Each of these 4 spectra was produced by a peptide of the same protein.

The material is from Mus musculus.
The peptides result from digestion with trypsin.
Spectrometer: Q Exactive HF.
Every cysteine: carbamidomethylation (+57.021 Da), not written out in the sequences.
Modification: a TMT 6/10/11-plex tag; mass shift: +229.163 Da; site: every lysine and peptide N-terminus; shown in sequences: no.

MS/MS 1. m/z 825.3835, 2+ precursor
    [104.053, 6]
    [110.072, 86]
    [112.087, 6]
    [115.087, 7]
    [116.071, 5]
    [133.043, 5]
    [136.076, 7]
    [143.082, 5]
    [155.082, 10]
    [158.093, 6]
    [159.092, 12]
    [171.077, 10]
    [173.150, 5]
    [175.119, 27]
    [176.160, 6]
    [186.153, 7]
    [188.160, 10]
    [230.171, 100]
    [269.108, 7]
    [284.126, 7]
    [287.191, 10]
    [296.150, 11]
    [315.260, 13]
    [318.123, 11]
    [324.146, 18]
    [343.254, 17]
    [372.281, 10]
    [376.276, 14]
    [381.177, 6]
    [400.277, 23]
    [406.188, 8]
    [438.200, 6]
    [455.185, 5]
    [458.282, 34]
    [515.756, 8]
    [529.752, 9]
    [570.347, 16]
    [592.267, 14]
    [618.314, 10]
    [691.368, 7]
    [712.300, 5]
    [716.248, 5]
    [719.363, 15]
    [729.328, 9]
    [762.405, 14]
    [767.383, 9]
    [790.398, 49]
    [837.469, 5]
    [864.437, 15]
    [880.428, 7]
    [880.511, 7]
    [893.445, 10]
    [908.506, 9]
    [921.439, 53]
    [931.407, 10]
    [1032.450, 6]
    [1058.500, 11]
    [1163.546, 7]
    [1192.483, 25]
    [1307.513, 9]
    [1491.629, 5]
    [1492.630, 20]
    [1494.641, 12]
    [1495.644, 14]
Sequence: LDCTAMHWACR (0.99)
Peak labels: y1 175.119, y3 406.188, y4 592.267, y5 729.328, y7 931.407, y8 1032.450, y9 1192.483, y10 1307.513, b1 343.254, b2 458.282, b3 618.314, b4 719.363, b5 790.398, b6 921.439, b7 1058.500, b7 2+ 529.752, y1-NH3 158.093, y2-NH3 318.123, y5-NH3 712.300, a1 315.260, a4 691.368, a5 762.405, a6 893.445, internal MH 269.108, internal HW-CO 296.150, internal HW 324.146, internal MHW 455.185, immonium M 104.053, immonium H 110.072, immonium R-NH3 112.087, immonium C(cam) 133.043, immonium W 159.092, tag ion 230.171

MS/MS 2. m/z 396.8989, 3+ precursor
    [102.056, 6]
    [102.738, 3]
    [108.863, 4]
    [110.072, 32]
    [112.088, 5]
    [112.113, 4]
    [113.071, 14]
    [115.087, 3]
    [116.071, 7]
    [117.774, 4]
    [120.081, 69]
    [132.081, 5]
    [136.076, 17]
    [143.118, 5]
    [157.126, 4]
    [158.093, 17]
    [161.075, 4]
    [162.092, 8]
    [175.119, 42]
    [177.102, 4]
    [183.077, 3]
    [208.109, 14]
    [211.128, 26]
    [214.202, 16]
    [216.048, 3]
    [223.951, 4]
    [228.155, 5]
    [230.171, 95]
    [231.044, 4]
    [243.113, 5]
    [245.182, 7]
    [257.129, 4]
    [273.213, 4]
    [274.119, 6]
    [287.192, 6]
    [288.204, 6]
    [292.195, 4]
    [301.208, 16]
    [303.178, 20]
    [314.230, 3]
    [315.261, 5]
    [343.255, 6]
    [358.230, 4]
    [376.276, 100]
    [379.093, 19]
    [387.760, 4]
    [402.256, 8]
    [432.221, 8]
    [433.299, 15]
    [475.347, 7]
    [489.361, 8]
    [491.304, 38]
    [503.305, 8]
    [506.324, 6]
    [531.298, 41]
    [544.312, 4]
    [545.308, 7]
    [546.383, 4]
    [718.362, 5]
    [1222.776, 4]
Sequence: ATELIEQR (0.99)
Peak labels: y1 175.119, y2 303.178, y3 432.221, y4 545.308, b1 301.208, b2 402.256, b3 531.298, y1-NH3 158.093, a1 273.213, a3 503.305, immonium E 102.056, immonium R-NH3 112.088, tag ion 230.171

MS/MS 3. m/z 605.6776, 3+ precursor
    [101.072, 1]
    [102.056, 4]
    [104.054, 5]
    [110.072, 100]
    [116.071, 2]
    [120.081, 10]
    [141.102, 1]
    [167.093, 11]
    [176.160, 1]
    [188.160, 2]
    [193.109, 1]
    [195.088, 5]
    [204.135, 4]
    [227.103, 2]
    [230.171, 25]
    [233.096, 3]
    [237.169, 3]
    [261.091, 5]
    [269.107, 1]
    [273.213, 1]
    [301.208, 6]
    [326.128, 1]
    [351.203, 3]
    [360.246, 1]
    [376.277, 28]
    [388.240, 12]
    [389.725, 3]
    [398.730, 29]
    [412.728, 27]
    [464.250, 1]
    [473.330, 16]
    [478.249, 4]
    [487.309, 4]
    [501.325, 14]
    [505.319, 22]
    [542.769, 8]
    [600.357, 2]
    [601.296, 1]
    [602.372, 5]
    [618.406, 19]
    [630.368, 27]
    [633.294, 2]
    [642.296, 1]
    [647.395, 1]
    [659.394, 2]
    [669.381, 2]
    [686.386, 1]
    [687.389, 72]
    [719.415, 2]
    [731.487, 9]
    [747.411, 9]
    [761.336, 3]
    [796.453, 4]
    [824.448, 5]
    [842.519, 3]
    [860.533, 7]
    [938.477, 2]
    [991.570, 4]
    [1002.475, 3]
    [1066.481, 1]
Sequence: ASLEGHMEILEK (0.99)
Peak labels: y1 376.277, y2 505.319, y3 618.406, y4 731.487, y5 860.533, y6 991.570, b1 301.208, b2 388.240, b3 501.325, b4 630.368, b5 687.389, b6 824.448, b6 2+ 412.728, b7 2+ 478.249, b8 2+ 542.769, y2-H2O 487.309, y5-H2O 842.519, b5-H2O 669.381, a1 273.213, a2 360.246, a3 473.330, a4 602.372, a5 659.394, a6 796.453, internal GH-CO 167.093, internal GH 195.088, internal ME-CO 233.096, internal ME 261.091, internal HM 269.107, internal GHM 326.128, immonium E 102.056, immonium M 104.054, immonium H 110.072, tag ion 230.171

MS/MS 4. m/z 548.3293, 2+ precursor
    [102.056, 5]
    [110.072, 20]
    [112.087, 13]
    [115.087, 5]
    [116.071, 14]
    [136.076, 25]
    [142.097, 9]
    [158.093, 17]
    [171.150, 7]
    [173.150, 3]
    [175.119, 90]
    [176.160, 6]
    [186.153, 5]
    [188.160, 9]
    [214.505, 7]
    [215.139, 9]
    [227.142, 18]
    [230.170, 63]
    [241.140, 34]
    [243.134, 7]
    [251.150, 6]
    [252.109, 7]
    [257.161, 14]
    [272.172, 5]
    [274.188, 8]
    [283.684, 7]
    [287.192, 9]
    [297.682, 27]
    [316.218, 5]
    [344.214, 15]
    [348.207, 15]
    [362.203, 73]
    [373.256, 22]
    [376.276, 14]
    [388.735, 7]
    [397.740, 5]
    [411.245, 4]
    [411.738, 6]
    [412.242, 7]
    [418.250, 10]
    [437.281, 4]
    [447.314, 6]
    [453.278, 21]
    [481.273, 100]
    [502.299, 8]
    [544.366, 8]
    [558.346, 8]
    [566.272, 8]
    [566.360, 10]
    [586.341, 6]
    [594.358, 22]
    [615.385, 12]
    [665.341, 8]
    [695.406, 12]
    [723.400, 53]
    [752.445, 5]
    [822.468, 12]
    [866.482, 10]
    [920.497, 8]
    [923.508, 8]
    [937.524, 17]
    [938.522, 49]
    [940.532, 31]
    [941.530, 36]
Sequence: GGHLEVVR (0.99)
Peak labels: y1 175.119, y2 274.188, y3 373.256, y4 502.299, y5 615.385, y6 752.445, b1 287.192, b2 344.214, b3 481.273, b4 594.358, b4 2+ 297.682, b5 723.400, b5 2+ 362.203, b6 822.468, b6 2+ 411.738, y1-NH3 158.093, y2-NH3 257.161, a2 316.218, a3 453.278, a4 566.360, a5 695.406, internal LE-CO 215.139, internal LE 243.134, internal HL 251.150, immonium E 102.056, immonium H 110.072, immonium R-NH3 112.087, tag ion 230.170

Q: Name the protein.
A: Ankyrin repeat domain-containing protein 2 (Ankrd2, Q9WV06).

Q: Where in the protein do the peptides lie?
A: ATELIEQR (10-17), ASLEGHMEILEK (157-168), LDCTAMHWACR (182-192), GGHLEVVR (193-200).

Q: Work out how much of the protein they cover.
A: 39 of 328 amino acid residues (12%).